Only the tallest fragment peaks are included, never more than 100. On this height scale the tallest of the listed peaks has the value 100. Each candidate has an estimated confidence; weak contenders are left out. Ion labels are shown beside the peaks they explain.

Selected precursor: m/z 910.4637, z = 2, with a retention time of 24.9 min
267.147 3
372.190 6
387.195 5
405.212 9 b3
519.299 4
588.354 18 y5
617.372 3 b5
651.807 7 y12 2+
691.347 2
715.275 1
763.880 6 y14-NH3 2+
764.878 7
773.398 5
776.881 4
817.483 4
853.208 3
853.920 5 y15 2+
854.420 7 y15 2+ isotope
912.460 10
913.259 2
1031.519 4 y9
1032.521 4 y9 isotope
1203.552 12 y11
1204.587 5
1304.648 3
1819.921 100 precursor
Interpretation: IYQIVGDQEADVKEGR
Match confidence: high
Precursor mass error: +0.9 ppm; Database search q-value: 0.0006; Source protein: Transcription elongation factor GreA (greA, Q57C09); Location: 103-118; Species: Brucella abortus; Observed mass: 1818.913 Da; Order not fixed by the main ion series: Y2-Q3, G6-D7, Q8-D11, V12-R16

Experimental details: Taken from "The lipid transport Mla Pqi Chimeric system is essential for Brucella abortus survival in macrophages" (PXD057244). In terms of species, the sample is from Brucella abortus. Experimental condition: material: cell lysate; extract: Strep-tag affinity pull-down of MpcA (MagStrep XT beads). The proteins had been digested by trypsin. Which instrument? timsTOF Pro.